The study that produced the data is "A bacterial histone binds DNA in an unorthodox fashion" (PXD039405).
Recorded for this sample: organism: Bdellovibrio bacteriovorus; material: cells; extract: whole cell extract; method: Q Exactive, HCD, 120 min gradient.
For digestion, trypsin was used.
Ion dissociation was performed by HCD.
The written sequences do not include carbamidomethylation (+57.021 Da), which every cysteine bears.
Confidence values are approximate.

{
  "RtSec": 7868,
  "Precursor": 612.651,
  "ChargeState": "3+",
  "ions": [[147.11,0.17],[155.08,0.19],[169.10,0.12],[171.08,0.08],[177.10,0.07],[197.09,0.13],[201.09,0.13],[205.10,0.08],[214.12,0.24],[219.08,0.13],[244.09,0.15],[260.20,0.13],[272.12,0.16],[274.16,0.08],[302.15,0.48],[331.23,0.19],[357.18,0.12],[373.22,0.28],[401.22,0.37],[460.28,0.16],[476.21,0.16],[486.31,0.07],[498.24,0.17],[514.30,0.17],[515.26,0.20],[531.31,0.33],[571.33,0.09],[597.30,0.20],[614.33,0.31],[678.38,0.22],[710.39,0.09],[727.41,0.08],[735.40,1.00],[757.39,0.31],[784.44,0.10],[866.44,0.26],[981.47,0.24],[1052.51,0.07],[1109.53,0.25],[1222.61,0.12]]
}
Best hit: VNPGFVLGADMGFAEAIK (confidence 99%)
Formula: C84H130N20O24S | Share of listed intensity explained: 83% | Cleavages seen: 14 of 17 | Protein's organism: Bdellovibrio bacteriovorus | Precursor neutral mass: 1834.931 Da
Matched peaks: y1 at 147.11 | y2 at 260.20 | y3 at 331.23 | y4 at 460.28 | y5 at 531.31 | y6 at 678.38 | y7 at 735.40 | y8 at 866.44 | y9 at 981.47 | y10 at 1052.51 | y11 at 1109.53 | y12 at 1222.61 | b2 at 214.12 | b5 at 515.26 | b6 at 614.33 | b7 at 727.41 | b8 at 784.44 | b2-NH3 at 197.09 | b5-NH3 at 498.24 | b6-NH3 at 597.30 | b7-NH3 at 710.39 | internal-PG at 155.08 | internal-GF-CO at 177.10 | internal-AE at 201.09 | internal-GF at 205.10 | internal-GAD at 244.09 | internal-AEA at 272.12 | internal-PGF at 302.15 | internal-LGAD at 357.18 | internal-PGFV at 401.22 | internal-PGFVL at 514.30